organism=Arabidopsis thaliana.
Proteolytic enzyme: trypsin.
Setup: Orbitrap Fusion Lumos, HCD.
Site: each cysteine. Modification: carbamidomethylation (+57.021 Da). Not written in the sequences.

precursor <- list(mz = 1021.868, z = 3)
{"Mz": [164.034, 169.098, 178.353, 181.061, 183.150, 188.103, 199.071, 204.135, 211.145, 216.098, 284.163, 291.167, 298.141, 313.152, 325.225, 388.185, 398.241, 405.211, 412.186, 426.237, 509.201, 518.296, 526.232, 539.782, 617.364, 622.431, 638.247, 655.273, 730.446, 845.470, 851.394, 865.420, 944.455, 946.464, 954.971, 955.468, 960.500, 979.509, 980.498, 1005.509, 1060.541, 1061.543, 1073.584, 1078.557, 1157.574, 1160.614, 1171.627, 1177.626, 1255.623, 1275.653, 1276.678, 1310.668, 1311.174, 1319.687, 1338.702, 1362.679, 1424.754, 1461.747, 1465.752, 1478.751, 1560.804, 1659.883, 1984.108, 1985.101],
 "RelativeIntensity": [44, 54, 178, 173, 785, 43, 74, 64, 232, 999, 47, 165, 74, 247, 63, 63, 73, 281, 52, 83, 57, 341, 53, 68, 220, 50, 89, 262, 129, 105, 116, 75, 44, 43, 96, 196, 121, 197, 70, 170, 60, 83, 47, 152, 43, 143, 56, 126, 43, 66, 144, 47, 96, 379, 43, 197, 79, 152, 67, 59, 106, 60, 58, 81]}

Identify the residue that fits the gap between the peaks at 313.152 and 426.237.
Observed 113.085, residue mass 113.084, matched to leucine or isoleucine (L/I).

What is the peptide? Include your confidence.
SQPIPAENNEPVKVVVSDSLDDIVLNSGK (confident)

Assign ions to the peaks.
169.098 -> PA internal, 183.150 -> PI-CO internal, 188.103 -> a(2), 199.071 -> b(2)-NH3, 204.135 -> y(2), 211.145 -> PI internal, 216.098 -> b(2), 291.167 -> y(3), 298.141 -> PAE internal, 313.152 -> b(3), 325.225 -> PVK internal, 388.185 -> y(4)-NH3, 398.241 -> a(4), 405.211 -> y(4), 412.186 -> PAEN internal, 426.237 -> b(4), 518.296 -> y(5), 617.364 -> y(6), 622.431 -> PVKVVV internal, 655.273 -> PAENNE internal, 730.446 -> y(7), 845.470 -> y(8), 960.500 -> y(9), 1073.584 -> y(10), 1160.614 -> y(11), 1275.653 -> y(12), 1310.668 -> y(25)-H2O++, 1311.174 -> y(25)-NH3++, 1319.687 -> y(25)++, 1362.679 -> y(13), 1424.754 -> y(27)++, 1461.747 -> y(14), 1560.804 -> y(15), 1659.883 -> y(16), 1984.108 -> y(19), 1985.101 -> y(19) isotope